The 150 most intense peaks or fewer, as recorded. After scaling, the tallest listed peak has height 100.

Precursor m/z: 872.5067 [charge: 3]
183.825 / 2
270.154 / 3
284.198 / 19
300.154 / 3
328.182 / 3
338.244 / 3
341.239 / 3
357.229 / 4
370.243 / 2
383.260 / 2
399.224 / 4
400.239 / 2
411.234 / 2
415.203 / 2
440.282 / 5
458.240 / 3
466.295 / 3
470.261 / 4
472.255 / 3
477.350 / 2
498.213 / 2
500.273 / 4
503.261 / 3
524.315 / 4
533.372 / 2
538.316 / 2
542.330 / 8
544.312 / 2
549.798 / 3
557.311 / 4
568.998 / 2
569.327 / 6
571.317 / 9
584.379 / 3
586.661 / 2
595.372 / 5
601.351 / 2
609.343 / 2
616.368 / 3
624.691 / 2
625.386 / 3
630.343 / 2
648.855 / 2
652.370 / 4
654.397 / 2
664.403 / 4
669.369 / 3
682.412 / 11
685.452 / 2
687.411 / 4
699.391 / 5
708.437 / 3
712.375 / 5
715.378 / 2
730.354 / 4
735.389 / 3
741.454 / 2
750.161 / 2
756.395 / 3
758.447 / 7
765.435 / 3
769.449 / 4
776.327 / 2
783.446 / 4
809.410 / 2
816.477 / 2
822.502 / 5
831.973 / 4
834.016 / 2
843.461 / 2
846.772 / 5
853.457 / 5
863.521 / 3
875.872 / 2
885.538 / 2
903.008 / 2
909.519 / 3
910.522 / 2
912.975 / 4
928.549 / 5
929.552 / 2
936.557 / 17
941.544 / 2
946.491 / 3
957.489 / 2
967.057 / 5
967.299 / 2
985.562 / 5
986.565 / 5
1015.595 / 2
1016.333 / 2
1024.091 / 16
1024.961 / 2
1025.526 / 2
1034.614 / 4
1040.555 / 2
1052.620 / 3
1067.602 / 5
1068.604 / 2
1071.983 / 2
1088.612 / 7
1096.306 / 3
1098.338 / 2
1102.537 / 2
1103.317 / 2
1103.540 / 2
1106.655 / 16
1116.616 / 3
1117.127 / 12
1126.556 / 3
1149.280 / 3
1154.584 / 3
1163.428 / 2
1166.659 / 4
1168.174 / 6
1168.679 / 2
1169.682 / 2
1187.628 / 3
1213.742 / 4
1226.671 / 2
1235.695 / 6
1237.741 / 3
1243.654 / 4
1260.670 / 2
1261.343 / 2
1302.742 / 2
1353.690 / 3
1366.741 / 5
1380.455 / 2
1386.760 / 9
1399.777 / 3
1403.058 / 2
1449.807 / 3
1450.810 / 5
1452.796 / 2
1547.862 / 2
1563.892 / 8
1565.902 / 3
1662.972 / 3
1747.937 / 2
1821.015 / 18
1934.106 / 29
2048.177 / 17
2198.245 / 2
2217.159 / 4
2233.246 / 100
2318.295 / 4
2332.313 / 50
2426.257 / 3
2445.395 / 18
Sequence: GLLVGEILSAVLSQEGIN(deam)ILTHLPK (55%) / something else (45%)
Observed mass: 2614.498 Da
Explained peaks: 284.198 [b3] | 300.154 [internal-GEI] | 383.260 [b4] | 399.224 [internal-LVGE] | 440.282 [b5] | 569.327 [b6] | 609.343 [y11-H2O²⁺] | 664.403 [b7-H2O] | 682.412 [b7] | 708.437 [y6] | 831.973 [y15²⁺] | 936.557 [y8] | 1015.595 [y19-NH3²⁺] | 1024.091 [y19²⁺] | 1034.614 [b11-H2O] | 1052.620 [b11] | 1088.612 [y20²⁺] | 1106.655 [y10] | 1117.127 [y21²⁺] | 1166.659 [y22²⁺] | 1226.671 [b24-NH3²⁺] | 1235.695 [y11] | 1450.810 [y13] | 1563.892 [y14] | 1821.015 [y17] | 1934.106 [y18] | 2233.246 [y21] | 2332.313 [y22] | 2445.395 [y23]

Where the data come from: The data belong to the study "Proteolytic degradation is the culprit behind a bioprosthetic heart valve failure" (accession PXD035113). This one is from Homo sapiens. The study asks which factors drive structural valve deterioration of bioprosthetic heart valves fixed with ethylene glycol diglycidyl ether (EGDE) instead of glutaraldehyde. Proteomes of EGDE-treated bioprosthetic valves explanted because of structural valve deterioration were compared with native aortic valves excised for calcific aortic valve disease. The protein sample was treated with trypsin for digestion. These spectra were measured on maXis.